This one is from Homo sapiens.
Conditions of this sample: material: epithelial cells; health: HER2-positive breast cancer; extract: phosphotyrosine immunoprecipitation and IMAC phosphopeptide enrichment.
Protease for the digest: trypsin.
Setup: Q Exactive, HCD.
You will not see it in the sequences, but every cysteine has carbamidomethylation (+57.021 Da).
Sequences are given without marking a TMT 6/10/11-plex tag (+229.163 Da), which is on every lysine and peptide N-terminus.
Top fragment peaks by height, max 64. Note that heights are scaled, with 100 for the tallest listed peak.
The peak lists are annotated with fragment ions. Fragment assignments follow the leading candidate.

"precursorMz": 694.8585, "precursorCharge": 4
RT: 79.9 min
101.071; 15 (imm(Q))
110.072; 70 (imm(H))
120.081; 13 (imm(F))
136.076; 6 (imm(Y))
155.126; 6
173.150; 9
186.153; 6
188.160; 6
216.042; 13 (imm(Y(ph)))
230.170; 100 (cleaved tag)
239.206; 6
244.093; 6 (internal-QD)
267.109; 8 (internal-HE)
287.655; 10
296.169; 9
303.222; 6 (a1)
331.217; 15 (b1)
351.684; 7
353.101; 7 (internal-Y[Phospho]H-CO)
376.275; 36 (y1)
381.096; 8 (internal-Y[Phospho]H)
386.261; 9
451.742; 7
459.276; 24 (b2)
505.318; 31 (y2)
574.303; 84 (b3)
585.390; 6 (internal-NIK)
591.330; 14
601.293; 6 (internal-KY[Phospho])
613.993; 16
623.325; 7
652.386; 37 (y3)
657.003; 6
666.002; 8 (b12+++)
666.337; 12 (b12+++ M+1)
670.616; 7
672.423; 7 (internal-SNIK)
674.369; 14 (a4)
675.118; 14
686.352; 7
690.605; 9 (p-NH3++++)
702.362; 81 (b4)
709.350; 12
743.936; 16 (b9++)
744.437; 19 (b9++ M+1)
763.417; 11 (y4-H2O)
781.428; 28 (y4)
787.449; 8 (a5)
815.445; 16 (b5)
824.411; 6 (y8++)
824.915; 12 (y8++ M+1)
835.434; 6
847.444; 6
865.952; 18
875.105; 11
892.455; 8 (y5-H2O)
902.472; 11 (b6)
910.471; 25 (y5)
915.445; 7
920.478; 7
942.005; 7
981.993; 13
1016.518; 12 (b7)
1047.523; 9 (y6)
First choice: TQDQISNIKY[Phospho]HEEFEK
Confidence: 99%
Other possibilities: none found
Modified residues: phosphorylation on Y10
Formula: C112[13C]12H194N26[15N]3O40P
Theoretical neutral mass: 2775.4089 Da
Precursor mass error: -1.4 ppm
Protein match: LIM and SH3 domain protein 1 (LASP1, Q14847)
Protein positions: 113-128
Precursor neutral mass: 2775.405 Da
Residues whose order the peaks leave open: none